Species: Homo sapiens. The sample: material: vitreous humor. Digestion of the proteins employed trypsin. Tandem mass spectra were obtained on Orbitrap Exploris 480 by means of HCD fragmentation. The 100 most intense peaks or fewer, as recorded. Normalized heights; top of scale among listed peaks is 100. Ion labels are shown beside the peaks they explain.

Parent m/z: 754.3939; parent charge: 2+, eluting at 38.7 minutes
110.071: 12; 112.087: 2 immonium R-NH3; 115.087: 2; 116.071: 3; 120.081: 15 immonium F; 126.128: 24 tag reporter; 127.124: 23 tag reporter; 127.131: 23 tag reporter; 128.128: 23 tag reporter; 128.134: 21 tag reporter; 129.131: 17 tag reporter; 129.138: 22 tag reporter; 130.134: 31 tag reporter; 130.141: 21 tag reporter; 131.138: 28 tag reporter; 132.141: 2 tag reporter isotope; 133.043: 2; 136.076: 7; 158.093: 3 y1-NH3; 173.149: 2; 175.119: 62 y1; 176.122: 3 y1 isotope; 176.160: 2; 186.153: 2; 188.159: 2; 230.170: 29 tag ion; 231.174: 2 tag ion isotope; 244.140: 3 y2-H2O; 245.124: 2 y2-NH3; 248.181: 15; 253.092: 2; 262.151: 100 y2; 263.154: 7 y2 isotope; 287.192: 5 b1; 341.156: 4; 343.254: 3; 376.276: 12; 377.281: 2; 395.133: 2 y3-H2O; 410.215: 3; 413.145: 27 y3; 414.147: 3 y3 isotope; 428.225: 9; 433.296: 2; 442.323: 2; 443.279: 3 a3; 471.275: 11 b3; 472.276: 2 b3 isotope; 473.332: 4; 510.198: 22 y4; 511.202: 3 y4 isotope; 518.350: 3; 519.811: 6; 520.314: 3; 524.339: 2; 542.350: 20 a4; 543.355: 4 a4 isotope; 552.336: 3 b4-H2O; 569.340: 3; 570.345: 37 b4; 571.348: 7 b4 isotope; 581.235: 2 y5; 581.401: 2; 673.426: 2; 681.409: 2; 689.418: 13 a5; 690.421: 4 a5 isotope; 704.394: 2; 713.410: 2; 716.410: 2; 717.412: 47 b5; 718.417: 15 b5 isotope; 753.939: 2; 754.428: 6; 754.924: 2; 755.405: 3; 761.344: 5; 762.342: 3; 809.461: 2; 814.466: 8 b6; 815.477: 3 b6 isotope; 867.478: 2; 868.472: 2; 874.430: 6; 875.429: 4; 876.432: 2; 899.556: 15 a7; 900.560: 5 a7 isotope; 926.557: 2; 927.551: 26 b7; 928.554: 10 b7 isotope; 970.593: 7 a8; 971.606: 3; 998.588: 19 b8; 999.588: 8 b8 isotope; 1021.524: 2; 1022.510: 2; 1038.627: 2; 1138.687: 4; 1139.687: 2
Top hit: (+229.16)-GPSVFPLAPC(+47.98)SR
Assignment confidence: 90%
PTMs: a TMT 6/10/11-plex tag on the N-terminus and trioxidation on C10
Chemical formula: C63[13C]4H107N16[15N]O20S
Precursor error: +1.9 ppm
Order not fixed by the main ion series: P2-S3